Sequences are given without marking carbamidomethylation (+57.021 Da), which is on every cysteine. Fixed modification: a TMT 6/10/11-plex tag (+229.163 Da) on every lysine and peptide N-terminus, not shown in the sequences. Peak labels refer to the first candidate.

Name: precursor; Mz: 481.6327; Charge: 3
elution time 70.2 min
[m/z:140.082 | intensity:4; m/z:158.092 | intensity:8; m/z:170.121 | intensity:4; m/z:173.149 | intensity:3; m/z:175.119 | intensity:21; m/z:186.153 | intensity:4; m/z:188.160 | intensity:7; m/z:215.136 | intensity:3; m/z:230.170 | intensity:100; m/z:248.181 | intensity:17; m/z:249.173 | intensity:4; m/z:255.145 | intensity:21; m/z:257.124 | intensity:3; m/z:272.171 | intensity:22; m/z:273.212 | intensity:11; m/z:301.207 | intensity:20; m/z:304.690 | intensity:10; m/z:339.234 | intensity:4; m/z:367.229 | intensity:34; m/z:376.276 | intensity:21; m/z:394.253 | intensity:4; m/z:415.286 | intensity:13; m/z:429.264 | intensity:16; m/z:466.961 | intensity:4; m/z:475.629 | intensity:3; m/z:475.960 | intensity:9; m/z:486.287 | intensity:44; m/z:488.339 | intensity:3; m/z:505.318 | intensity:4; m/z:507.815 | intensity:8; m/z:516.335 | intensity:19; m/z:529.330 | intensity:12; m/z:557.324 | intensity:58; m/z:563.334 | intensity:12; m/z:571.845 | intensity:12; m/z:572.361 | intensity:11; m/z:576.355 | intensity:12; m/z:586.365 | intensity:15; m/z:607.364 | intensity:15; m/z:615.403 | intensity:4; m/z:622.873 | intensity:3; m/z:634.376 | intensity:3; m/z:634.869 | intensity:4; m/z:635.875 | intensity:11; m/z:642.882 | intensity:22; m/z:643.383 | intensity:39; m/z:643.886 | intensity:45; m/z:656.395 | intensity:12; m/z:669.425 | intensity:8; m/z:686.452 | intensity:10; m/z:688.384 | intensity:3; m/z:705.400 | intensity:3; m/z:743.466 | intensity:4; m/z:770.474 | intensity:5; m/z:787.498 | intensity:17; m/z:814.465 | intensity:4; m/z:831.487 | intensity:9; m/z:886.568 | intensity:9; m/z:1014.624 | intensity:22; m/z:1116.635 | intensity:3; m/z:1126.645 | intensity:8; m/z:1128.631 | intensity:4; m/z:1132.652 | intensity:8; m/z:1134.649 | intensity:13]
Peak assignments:
y1-NH3 158.092
y1 175.119
whole tag 230.170
y2-NH3 255.145
QGA internal 257.124
y2 272.171
a1 273.212
b1 301.207
y5(2+) 394.253
GK internal 415.286
b2 429.264
parent-H2O(3+) 475.629
parent-NH3(3+) 475.960
b3 486.287
y8(2+) 507.815
TGK internal 516.335
a4 529.330
b4 557.324
y9-NH3(2+) 563.334
y9(2+) 571.845
b8(2+) 586.365
VTGK internal 615.403
b5 656.395
y4-NH3 669.425
y4 686.452
y5-NH3 770.474
y5 787.498
b7 814.465
y6 886.568
y8 1014.624
Best candidate: AQGAVTGKPR, 99%
Molecular formula: C57[13C]8H113N17[15N]2O17
Error: -0.6 ppm
Bond coverage: 9 of 9
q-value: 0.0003
Protein: DNA repair protein XRCC1 (XRCC1, P18887)
Organism: Homo sapiens

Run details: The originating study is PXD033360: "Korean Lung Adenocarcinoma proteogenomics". Species sampled: Homo sapiens. Conditions of this sample: material: lung tissue; clinical group: never-smoker lung adenocarcinoma without EGFR or ALK alteration; extract: tryptic peptides, high-pH reversed-phase fraction, global proteome; fraction: 6. enzyme=trypsin. The measurements used Q Exactive as the mass spectrometer and HCD for fragmentation.